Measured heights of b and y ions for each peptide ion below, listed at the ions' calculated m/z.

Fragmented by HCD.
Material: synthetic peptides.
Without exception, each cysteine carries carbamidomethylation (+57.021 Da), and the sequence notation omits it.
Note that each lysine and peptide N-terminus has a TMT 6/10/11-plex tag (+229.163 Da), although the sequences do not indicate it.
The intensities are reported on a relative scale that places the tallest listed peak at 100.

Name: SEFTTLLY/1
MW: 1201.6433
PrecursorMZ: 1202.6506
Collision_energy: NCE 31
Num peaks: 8
295.165 2 y2
317.202 19 b1
446.245 68 b2
593.313 51 b3
694.361 52 b4
795.409 100 b5
908.493 65 b6
1021.577 20 b7

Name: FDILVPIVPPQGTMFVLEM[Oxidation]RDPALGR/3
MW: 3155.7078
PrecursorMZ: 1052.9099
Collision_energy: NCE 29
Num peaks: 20
175.119 4 y1
377.239 6 b1
466.243 4 y8(2+)
492.266 28 b2
513.314 100 y5
605.350 19 b3
628.341 1 y6
718.434 47 b4
817.502 93 b5
1016.011 14 y18(2+)
1027.639 8 b7
1065.545 3 y19(2+)
1122.087 1 y20(2+)
1126.707 19 b8
1170.614 56 y21(2+)
1220.148 10 y22(2+)
1276.690 10 y23(2+)
1322.708 26 b21(2+)
1333.232 8 y24(2+)
1390.745 1 y25(2+)

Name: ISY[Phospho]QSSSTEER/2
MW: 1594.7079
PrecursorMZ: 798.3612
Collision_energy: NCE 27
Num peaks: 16
175.119 62 y1
304.162 100 y2
343.254 78 b1
430.286 15 b2
433.204 11 y3
534.252 12 y4
621.284 13 y5
708.316 14 y6
795.348 12 y7
801.375 15 b4
888.407 6 b5
975.439 6 b6
1062.471 8 b7
1253.468 37 y10
1292.561 28 b9
1421.604 22 b10